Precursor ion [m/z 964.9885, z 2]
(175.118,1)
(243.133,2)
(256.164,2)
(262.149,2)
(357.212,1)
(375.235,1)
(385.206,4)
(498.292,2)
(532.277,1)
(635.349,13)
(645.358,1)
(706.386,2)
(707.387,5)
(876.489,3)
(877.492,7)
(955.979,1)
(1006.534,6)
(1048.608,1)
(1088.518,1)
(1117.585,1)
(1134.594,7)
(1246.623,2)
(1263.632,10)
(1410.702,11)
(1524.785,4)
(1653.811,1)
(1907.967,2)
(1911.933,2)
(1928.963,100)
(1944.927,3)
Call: AALELFEQEGLAPYLSR and a sodium ion in place of a proton (+21.982 Da), position not fixed by the fragments
Confidence: 90%
Source protein: Bifunctional ligase/repressor BirA (birA, P06709); Residues: 248-264; Protein's organism: Escherichia coli
Matched peaks:
175.118,y_1
256.164,b_3
262.149,y_2
357.212,a_4
375.235,y_3
385.206,b_4
498.292,b_5
635.349,y_5
645.358,b_6
706.386,y_6
876.489,y_8
955.979,precursor-H2O^2
1928.963,precursor

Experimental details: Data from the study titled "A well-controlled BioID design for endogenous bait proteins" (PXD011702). The sample was sourced from Homo sapiens. Recorded for this sample: strain: HCT116; material: cells; treatment: doxorubicin and biotin; dose: doxorubicin 1 µM; biotin 50 µM; time: 24 h; medium: McCoy's 5A with dialyzed FBS; extract: streptavidin enrichment of biotinylated proteins. Proteolytic enzyme: trypsin. The instrument was Q Exactive. Processing: isotope clusters collapsed and converted to charge 1; other peaks left as measured.